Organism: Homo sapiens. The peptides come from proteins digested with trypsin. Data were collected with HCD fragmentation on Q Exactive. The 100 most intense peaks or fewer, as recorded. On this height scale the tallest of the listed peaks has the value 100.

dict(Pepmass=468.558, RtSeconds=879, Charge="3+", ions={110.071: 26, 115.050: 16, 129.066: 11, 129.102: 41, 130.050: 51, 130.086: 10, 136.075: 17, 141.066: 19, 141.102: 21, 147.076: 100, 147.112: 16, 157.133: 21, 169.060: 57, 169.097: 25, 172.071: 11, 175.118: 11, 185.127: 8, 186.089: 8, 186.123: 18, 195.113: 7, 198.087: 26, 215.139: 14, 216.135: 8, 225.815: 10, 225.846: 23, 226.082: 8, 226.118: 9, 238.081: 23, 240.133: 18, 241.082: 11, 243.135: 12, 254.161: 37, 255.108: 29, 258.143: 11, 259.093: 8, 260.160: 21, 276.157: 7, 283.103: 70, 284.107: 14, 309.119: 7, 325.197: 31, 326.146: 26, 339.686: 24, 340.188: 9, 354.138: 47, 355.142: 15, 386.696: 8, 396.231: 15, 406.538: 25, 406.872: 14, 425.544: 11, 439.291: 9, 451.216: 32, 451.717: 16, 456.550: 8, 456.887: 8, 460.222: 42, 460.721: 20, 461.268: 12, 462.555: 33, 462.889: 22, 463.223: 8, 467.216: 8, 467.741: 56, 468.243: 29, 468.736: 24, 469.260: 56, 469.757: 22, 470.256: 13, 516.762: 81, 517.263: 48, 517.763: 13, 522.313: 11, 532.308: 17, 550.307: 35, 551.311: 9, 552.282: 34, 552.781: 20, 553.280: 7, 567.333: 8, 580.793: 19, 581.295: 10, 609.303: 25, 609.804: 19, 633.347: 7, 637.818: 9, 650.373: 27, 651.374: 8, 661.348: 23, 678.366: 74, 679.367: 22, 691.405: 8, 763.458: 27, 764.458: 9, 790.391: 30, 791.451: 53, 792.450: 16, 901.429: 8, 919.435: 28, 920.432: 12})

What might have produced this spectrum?
* EGGGAIEEEAK[Carbamidomethyl]EK (fairly confident)

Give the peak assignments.
129.102 is y1-H2O; 130.086 is y1-NH3; 147.112 is y1; 169.060 is b2-H2O; 172.071 is int(GGG); 186.089 is int(GGA); 226.082 is b3-H2O; 258.143 is y2-H2O; 276.157 is y2; 283.103 is b4-H2O; 284.107 is b4-H2O 13C; 354.138 is b5-H2O; 355.142 is b5-H2O 13C; 386.696 is y6-H2O 2+; 406.538 is y11 3+; 406.872 is y11 3+ 13C; 425.544 is y12 3+; 451.216 is y7-H2O 2+; 451.717 is y7-H2O 2+ 13C; 460.222 is y7 2+; 460.721 is y7 2+ 13C; 461.268 is y3; 462.555 is prec-H2O 3+; 462.889 is prec-H2O 3+ 13C; 463.223 is prec-H2O 3+ 13C2; 516.762 is y8 2+; 517.263 is y8 2+ 13C; 517.763 is y8 2+ 13C2; 532.308 is y4; 552.282 is y9 2+; 552.781 is y9 2+ 13C; 553.280 is y9 2+ 13C2; 580.793 is y10 2+; 581.295 is y10 2+ 13C; 609.303 is y11 2+; 609.804 is y11 2+ 13C; 637.818 is y12 2+; 661.348 is y5; 790.391 is y6; 901.429 is y7-H2O; 919.435 is y7; 920.432 is y7 13C